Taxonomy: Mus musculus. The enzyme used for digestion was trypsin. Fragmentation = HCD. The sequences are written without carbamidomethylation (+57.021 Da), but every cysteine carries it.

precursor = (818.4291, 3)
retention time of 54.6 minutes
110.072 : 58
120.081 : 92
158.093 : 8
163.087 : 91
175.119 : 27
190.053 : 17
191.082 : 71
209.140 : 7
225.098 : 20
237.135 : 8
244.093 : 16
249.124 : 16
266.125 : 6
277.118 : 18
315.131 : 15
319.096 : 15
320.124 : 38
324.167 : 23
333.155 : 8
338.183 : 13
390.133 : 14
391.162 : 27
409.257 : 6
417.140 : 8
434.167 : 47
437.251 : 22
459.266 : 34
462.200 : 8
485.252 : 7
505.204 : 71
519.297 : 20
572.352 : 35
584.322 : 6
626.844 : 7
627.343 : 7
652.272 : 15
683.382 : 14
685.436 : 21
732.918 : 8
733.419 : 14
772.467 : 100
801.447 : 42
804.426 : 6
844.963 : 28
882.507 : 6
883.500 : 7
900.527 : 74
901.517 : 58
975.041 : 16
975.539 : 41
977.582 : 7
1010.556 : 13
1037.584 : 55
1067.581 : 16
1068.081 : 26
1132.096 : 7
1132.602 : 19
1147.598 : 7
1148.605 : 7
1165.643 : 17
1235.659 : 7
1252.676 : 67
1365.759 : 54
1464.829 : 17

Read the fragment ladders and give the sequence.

Precursor neutral mass is 2452.265 Da (m/z 818.4291, charge state 3+).

Series: y; read from: C-terminus; start: water plus a proton (19.018):
y1 175.119: +156.101 = R
y(n) 459.266: +284.147 = a gap that could be F + H, or Q + R
y(n) 572.352: +113.086 = L/I
y(n) 685.436: +113.084 = L/I
y(n) 772.467: +87.031 = S
y(n) 900.527: +128.060 = Q
y(n) 1037.584: +137.057 = H
y(n) 1165.643: +128.059 = Q
y(n) 1252.676: +87.033 = S
y(n) 1365.759: +113.083 = L/I
y(n) 1464.829: +99.070 = V
Intact peptide (MH+) less the final y ion: 988.44 = a gap, not read here

b ladder as read from the N-terminus, with a proton (1.007) as the base:
b1 191.082: +190.075 = F with the terminal +43.01
b2 320.124: +129.042 = E
b3 434.167: +114.043 = N
b4 505.204: +71.037 = A
b5 652.272: +147.068 = F

From b 652.272, y 1464.829 and the neutral mass: 337.18 = a gap, not read here

Reading, N- to C-terminus: [Carbamyl]-FENAF<337.18>VLSQHQSLL<284.147>R (unresolved stretches are given as masses). Leu and Ile weigh the same, so both are written L.

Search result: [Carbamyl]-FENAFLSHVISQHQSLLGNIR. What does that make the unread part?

337.18: LSH, 337.175 by calculation
284.147: GNI, 284.148 by calculation
The peptide's calculated mass is 2452.261 Da.

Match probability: 0.90
Fragment annotation:
| m/z | ion |
|---|---|
| 110.072 | imm(H) |
| 120.081 | imm(F) |
| 158.093 | y1-NH3 |
| 163.087 | a1 |
| 175.119 | y1 |
| 191.082 | b1 |
| 209.140 | HV-CO internal |
| 225.098 | SH internal |
| 237.135 | HV internal |
| 244.093 | EN internal |
| 266.125 | QH internal |
| 315.131 | ENA internal |
| 320.124 | b2 |
| 324.167 | SHV internal |
| 333.155 | NAF internal |
| 338.183 | LSH internal |
| 417.140 | b3-NH3 |
| 434.167 | b3 |
| 437.251 | LSHV internal |
| 459.266 | y4 |
| 462.200 | ENAF internal |
| 485.252 | FLSH internal |
| 505.204 | b4 |
| 519.297 | y9++ |
| 572.352 | y5 |
| 626.844 | y11++ |
| 627.343 | y11++ isotope |
| 652.272 | b5 |
| 683.382 | y12++ |
| 685.436 | y6 |
| 732.918 | y13++ |
| 733.419 | y13++ isotope |
| 772.467 | y7 |
| 801.447 | y14++ |
| 844.963 | y15++ |
| 883.500 | y8-NH3 |
| 900.527 | y8 |
| 975.041 | y17++ |
| 1010.556 | y18++ |
| 1037.584 | y9 |
| 1067.581 | y19++ |
| 1068.081 | y19++ isotope |
| 1132.096 | y20++ |
| 1165.643 | y10 |
| 1235.659 | y11-NH3 |
| 1252.676 | y11 |
| 1365.759 | y12 |
| 1464.829 | y13 |